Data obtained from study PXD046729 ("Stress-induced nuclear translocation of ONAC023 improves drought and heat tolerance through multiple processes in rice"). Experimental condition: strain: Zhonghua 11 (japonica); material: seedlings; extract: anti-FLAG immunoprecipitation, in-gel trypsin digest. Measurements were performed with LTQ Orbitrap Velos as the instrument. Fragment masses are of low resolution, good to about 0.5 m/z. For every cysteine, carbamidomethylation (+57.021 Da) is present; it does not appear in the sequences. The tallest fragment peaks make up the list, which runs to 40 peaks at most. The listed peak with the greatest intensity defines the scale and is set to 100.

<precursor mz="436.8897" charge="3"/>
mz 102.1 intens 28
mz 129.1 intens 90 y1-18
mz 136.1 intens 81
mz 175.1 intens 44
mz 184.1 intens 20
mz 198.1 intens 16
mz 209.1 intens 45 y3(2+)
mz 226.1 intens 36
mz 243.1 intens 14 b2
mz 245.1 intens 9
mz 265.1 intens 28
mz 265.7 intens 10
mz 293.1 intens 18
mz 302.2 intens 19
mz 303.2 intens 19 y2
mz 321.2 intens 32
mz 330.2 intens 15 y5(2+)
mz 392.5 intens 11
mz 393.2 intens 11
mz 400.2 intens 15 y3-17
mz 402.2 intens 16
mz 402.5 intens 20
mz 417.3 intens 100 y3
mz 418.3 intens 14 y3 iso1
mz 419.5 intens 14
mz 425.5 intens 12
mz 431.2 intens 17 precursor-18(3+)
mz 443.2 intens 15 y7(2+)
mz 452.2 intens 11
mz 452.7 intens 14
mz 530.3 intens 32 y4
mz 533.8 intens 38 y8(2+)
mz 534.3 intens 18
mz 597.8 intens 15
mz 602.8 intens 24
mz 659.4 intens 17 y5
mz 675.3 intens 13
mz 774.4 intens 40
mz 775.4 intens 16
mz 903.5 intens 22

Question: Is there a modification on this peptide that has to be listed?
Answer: Yes, the peptide carries phosphorylation on T3.

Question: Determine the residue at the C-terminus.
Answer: Glutamine, written Q.

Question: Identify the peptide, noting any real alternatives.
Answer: LET[+79.9663]LLELNRQ
Posterior probability: 99%

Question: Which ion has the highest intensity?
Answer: What appears at m/z 417.3 is y3, namely the last 3 residues (NRQ), charge 1+.

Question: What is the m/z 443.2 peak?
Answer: The identity of the m/z 443.2 peak is y7(2+): the last 7 residues (LLELNRQ), charge 2+.